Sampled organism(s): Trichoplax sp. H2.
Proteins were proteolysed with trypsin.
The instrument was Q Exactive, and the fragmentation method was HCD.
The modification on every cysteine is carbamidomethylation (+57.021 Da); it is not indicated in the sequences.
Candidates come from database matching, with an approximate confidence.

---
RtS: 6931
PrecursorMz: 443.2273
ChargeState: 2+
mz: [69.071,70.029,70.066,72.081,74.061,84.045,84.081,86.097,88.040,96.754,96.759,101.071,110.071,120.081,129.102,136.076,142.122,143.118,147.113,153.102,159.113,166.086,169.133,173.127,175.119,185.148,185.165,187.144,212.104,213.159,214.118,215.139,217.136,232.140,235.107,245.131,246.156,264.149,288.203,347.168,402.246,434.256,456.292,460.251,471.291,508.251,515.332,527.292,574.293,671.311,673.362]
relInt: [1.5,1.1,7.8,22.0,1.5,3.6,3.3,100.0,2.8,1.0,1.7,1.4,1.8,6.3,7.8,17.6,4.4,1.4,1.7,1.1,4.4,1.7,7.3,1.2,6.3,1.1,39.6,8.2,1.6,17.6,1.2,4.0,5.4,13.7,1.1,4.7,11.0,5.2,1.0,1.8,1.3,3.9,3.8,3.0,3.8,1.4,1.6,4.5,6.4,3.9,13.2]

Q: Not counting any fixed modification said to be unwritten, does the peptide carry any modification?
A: No modification to report.

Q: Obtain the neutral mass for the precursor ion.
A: Result 884.440 Da; calc: (m/z − 1.00728) × 2.

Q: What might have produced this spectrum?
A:
- LTYFDAR (95%)

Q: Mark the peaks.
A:
* 86.097 = immonium L/I
* 136.076 = immonium Y
* 246.156 = y2
* 187.144 = a2
* 175.119 = y1
* 120.081 = immonium F
* 215.139 = b2
* 671.311 = y5
* 88.040 = immonium D
* 74.061 = immonium T
* 508.251 = y4

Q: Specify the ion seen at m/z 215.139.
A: m/z 215.139 represents b2, namely the first 2 residues (LT), charge 1+.

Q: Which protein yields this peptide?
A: Uncharacterized protein (TRIADDRAFT_34448, B3SEC6, Trichoplax adhaerens), residues 6 to 12 (other genes whose proteins hold it: 1).